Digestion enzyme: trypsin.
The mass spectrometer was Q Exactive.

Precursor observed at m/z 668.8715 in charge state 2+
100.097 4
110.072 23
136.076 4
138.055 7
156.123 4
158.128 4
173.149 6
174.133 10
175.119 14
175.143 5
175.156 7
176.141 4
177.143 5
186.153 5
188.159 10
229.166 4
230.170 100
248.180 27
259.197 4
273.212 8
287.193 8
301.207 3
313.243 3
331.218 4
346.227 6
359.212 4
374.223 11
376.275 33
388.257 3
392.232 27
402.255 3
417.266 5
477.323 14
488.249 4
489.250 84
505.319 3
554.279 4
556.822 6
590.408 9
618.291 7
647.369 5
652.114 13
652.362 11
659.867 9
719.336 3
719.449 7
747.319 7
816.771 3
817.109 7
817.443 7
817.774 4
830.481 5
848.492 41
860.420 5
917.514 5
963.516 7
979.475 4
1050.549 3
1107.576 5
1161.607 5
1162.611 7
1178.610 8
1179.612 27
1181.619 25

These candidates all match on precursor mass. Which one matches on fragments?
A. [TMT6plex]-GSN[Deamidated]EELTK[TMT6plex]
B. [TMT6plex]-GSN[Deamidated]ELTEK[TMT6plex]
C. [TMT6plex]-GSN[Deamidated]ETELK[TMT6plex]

Answer: A, [TMT6plex]-GSN[Deamidated]EELTK[TMT6plex].

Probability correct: 99%
Assignments: tag ion = 230.17, a_1 = 259.20, b_1 = 287.19, a_2 = 346.23, b_2 = 374.22, y_1 = 376.28, y_2 = 477.32, b_3 = 489.25, y_3 = 590.41, b_4 = 618.29, precursor-H2O²⁺ = 659.87, y_4 = 719.45, y_5-H2O = 830.48, y_5 = 848.49, b_6 = 860.42, y_6 = 963.52, y_7 = 1050.55